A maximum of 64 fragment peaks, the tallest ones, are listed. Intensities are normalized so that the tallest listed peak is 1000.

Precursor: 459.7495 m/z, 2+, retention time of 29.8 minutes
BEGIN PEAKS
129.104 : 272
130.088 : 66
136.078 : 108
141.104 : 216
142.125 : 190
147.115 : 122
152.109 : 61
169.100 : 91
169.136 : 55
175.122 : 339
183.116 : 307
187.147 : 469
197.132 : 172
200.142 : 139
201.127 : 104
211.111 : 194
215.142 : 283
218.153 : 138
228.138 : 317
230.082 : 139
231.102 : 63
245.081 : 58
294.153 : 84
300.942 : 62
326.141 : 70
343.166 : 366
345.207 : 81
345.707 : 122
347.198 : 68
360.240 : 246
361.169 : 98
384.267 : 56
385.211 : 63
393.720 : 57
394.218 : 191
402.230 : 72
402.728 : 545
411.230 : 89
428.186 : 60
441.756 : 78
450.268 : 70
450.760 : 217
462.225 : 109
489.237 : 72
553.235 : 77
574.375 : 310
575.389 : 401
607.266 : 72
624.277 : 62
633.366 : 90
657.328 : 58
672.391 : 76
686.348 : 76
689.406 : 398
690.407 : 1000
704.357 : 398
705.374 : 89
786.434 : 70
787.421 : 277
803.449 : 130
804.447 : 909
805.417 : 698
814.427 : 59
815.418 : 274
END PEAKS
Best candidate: ITEIDEAK
Confidence: 0.98
Other candidates: none
Modified residues: none
Precursor mass error: +15.1 ppm
Explained intensity: 20%
Protein match: Transcription termination/antitermination protein NusG (nusG, A0A1D2L4X2)
Position in protein: 144-151
Protein's organism: Brochothrix thermosphacta
Ions assigned: y1-H2O 129.104, y1-NH3 130.088, y1 147.115, a2 187.147, b2-H2O 197.132, y2-H2O 200.142, y2-NH3 201.127, b2 215.142, y2 218.153, y3 347.198, y4 462.225, y6-H2O 686.348, y6 704.357

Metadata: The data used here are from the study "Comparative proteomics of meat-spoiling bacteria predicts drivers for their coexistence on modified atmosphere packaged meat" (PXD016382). The sample: material: bacterial cells; medium: meat simulation medium; time: exponential growth phase. For digestion, trypsin was used. Fragmentation was carried out by HCD, with Q Exactive HF-X as the instrument.